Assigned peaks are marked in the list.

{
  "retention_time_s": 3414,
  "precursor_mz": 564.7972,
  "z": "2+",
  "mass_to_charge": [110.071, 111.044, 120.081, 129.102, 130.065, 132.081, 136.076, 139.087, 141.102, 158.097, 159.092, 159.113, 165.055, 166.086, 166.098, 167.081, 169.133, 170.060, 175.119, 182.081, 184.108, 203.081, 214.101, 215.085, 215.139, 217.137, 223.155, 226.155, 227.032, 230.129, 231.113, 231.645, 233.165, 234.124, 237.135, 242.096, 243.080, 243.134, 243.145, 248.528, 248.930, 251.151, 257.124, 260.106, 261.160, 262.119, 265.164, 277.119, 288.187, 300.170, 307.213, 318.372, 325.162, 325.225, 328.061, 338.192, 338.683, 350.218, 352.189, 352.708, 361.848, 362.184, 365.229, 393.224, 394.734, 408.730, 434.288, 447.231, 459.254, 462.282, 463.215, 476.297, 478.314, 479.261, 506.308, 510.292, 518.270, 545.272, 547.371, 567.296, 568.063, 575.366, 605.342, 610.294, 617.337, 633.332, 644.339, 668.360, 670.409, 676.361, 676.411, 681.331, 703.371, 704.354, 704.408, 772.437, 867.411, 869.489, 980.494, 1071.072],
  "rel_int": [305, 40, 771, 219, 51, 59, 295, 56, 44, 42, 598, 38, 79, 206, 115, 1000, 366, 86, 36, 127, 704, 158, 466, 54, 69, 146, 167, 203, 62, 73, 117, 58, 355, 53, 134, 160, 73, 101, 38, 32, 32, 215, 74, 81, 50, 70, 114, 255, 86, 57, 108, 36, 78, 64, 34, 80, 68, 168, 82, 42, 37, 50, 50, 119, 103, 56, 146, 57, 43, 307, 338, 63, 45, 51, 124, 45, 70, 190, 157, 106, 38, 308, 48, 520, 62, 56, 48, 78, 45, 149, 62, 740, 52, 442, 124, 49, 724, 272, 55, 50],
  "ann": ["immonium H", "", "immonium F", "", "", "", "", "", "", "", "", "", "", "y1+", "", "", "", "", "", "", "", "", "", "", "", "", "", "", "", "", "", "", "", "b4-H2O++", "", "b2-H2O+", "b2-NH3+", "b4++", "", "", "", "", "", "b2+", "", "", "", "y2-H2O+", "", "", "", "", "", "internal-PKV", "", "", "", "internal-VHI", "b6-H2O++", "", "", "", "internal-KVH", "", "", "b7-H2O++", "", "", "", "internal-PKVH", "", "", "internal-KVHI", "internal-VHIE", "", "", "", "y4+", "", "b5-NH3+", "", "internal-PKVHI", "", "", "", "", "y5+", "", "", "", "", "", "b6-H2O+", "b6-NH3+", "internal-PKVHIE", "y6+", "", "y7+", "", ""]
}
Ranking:
1) QMPKVHIEF, probability 99%
Modifications: none
Formula: C52H81N13O13S
Calculated monoisotopic mass: 1127.5798 Da
Precursor mass error: +0.1 ppm
Bonds covered: 5 of 8
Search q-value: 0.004
Protein's organism: Homo sapiens
Measured neutral mass: 1127.580 Da
Another precursor seems to contribute: FLWAGGRASY/2 at m/z 564.29, with y1+ (182.081) | b2+ (261.160) | y6+ (610.294) | y7+ (681.331) | y8+ (867.411) | y9+ (980.494)

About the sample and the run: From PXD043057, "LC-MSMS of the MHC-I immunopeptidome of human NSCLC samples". The sample derives from Homo sapiens. The sample: material: lung tumor tissue; clinical group: non-small cell lung carcinoma; extract: MHC class I immunoprecipitation (W6/32), eluted peptides. These are peptides measured without any protease digest. The measurements were made on orbitrap.